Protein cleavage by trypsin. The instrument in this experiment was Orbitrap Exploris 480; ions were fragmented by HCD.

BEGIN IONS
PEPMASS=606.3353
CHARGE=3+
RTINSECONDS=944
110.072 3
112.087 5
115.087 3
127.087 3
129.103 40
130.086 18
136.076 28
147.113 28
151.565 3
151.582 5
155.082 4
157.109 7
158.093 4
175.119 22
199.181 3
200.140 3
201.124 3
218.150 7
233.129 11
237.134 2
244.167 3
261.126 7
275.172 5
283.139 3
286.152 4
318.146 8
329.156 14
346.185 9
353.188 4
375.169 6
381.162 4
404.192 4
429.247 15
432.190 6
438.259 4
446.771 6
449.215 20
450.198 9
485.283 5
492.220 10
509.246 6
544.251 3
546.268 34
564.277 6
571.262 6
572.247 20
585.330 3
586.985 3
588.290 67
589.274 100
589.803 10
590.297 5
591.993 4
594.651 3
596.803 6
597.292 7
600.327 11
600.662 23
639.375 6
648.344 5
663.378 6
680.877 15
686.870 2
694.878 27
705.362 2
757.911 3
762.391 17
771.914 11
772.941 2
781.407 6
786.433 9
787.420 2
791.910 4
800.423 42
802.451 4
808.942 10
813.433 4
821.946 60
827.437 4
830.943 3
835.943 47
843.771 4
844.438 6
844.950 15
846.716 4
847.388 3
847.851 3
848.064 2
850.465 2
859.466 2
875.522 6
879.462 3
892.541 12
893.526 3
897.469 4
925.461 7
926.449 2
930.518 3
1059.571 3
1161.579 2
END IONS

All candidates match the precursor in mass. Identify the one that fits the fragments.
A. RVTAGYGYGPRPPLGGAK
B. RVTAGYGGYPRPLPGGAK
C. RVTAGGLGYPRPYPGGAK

Answer: B
Count the b and y ions that match: 19 for A, 21 for B and 11 for C.

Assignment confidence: secure
Explained peaks: immonium R-NH3 (112.087), internal PG-CO (127.087), y1-H2O (129.103), y1-NH3 (130.086), immonium Y (136.076), y1 (147.113), internal PG (155.082), y2-H2O (200.140), y2-NH3 (201.124), y2 (218.150), internal YP-CO (233.129), internal YP (261.126), y3 (275.172), internal PGGA (283.139), internal GYP (318.146), b7²⁺ (353.188), internal GGYP (375.169), y5 (429.247), y9-NH3²⁺ (438.259), y9²⁺ (446.771), b5 (485.283), y12²⁺ (585.330), b11²⁺ (589.803), parent-H2O³⁺ (600.327), parent-NH3³⁺ (600.662), y7 (639.375), b6 (648.344), b13²⁺ (694.878), b7 (705.362), b8 (762.391), b15²⁺ (771.914), y16²⁺ (781.407), b16-NH3²⁺ (791.910), b16²⁺ (800.423), y17-H2O²⁺ (821.946), b17-NH3²⁺ (827.437), y17²⁺ (830.943), b17²⁺ (835.943), y9-NH3 (875.522), y9 (892.541), b9 (925.461), b11-NH3 (1161.579)